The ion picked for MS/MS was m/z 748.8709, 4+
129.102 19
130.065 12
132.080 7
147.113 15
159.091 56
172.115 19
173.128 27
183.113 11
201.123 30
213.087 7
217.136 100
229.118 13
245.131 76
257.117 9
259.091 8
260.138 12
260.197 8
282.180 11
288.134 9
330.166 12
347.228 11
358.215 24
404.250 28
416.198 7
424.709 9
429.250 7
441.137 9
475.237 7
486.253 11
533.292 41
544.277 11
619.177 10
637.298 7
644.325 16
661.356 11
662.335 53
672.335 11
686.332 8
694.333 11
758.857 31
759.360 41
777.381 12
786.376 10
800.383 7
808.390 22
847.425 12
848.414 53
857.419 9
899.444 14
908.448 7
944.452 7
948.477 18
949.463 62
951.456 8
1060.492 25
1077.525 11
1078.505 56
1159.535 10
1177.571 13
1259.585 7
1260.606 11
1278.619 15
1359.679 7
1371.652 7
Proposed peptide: MLLADQGQSWKEEVVTVETWQ(deam)EGSLK
Reliability: confident, 99%
Elemental formula: C132H206N32O45S
Error: +0.3 ppm
Matched intensity: 83%
Organism: Homo sapiens
Precursor neutral mass: 2991.454 Da
Matched peaks:
mz,ion
129.10,y1-H2O
147.11,y1
159.09,imm W
173.13,VT-CO internal
183.11,VT-H2O internal
201.12,VT internal
217.14,a2
229.12,EV internal
245.13,b2
259.09,EE internal
260.14,TW-CO internal
260.20,y2
288.13,TW internal
330.17,TVE internal
347.23,y3
358.22,b3
404.25,y4
416.20,y7-NH3(2+)
424.71,y7(2+)
429.25,b4
475.24,y8(2+)
486.25,KEEV internal
533.29,y5
544.28,b5
644.33,y6-H2O
662.34,y6
672.34,b6
694.33,b12(2+)
758.86,b13(2+)
759.36,b13(2+)+i
808.39,b14(2+)
848.41,y7
857.42,b8
899.44,b16-H2O(2+)
908.45,b16(2+)
944.45,b9
949.46,y8
1060.49,y9-H2O
1078.51,y9
1177.57,y10
1260.61,y11-H2O
1278.62,y11
1359.68,y12-H2O

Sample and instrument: Species sampled: Homo sapiens. The sample: strain: HEK293; material: cells; method: affinity purification LC-MS/MS, Q Exactive; treatment: Nematostella GW182 full-length bait. The digestion used trypsin. Acquired with HCD fragmentation.